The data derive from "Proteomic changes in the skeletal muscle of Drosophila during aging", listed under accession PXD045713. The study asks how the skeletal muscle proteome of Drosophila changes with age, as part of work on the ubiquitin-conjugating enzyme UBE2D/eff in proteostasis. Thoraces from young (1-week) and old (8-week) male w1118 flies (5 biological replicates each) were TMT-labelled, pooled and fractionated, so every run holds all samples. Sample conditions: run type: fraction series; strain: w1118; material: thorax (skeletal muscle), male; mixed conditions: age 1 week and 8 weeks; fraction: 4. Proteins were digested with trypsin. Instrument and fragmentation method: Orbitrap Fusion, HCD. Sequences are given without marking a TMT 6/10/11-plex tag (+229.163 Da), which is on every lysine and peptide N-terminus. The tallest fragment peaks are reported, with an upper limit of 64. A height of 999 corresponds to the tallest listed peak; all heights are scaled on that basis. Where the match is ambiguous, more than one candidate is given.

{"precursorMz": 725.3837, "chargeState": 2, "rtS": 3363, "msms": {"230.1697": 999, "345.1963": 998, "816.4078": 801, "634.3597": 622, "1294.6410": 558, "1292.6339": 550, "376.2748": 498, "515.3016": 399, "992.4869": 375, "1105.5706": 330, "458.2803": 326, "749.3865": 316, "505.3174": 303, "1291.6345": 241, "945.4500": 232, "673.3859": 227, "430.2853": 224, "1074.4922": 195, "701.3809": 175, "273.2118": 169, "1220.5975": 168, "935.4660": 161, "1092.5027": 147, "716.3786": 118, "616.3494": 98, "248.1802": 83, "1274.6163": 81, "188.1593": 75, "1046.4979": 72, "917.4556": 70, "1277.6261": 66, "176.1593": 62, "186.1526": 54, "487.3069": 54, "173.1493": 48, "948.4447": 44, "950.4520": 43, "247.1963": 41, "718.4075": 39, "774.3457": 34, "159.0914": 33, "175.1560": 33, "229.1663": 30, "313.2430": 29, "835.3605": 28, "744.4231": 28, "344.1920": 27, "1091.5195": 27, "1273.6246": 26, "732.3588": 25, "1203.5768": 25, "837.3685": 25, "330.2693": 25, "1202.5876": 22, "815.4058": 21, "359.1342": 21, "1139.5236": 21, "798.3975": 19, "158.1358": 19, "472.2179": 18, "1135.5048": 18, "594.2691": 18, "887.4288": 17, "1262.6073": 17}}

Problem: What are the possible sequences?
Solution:
1. DLGWDEEK (prob. 0.99)

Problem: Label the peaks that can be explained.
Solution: y1 at 376.2748, y2 at 505.3174, y3 at 634.3597, y4 at 749.3865, y5 at 935.4660, y6 at 992.4869, y7 at 1105.5706, b1 at 345.1963, b2 at 458.2803, b3 at 515.3016, b4 at 701.3809, b5 at 816.4078, b6 at 945.4500, b7 at 1074.4922, y3-H2O at 616.3494, y4-NH3 at 732.3588, y5-H2O at 917.4556, b5-H2O at 798.3975, a2 at 430.2853, a3 at 487.3069, a4 at 673.3859, a7 at 1046.4979, precursor-H2O++ at 716.3786, int GWD at 359.1342, int LGWD at 472.2179, imm W at 159.0914, whole tag at 230.1697

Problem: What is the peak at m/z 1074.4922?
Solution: m/z 1074.4922 represents b7, namely the first 7 residues (DLGWDEE), charge 1+.

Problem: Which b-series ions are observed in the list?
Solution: b1, b2, b3, b4, b5, b6 and b7.